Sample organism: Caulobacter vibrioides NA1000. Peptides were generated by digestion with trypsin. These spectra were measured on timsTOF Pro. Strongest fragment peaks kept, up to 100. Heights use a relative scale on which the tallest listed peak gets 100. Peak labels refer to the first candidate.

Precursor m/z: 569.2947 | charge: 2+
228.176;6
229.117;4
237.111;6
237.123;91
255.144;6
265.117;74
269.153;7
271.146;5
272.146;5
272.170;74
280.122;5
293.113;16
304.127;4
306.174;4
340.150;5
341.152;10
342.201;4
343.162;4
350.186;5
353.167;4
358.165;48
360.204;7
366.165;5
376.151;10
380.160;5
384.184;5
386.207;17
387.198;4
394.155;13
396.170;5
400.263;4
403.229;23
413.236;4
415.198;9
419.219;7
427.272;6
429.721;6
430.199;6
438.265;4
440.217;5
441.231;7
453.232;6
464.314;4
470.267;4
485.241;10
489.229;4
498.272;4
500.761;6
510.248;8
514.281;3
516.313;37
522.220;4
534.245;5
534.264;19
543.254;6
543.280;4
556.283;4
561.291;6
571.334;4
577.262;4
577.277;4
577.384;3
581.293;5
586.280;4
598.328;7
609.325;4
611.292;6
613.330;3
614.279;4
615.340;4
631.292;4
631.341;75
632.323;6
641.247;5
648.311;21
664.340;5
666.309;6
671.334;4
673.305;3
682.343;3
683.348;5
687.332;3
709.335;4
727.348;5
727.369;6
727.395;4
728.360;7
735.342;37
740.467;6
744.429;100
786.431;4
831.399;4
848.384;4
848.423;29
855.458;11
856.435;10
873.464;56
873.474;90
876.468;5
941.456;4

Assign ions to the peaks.
y4 at 403.229, y5 at 516.313, y6 at 631.341, y7 at 744.429, y8 at 873.464, b2 at 265.117, b3 at 394.155, b6 at 735.342, y4-NH3 at 386.207, y6-H2O at 613.330, y7-NH3 at 727.395, y8-H2O at 855.458, y8-NH3 at 856.435, y9-NH3++ at 510.248, b3-H2O at 376.151, b4-H2O at 489.229, a2 at 237.123, a3 at 366.165, LD internal at 229.117, YE internal at 293.113, LDL internal at 342.201, LDLA internal at 413.236

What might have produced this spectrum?
TYELDLANAK (prob. 99%)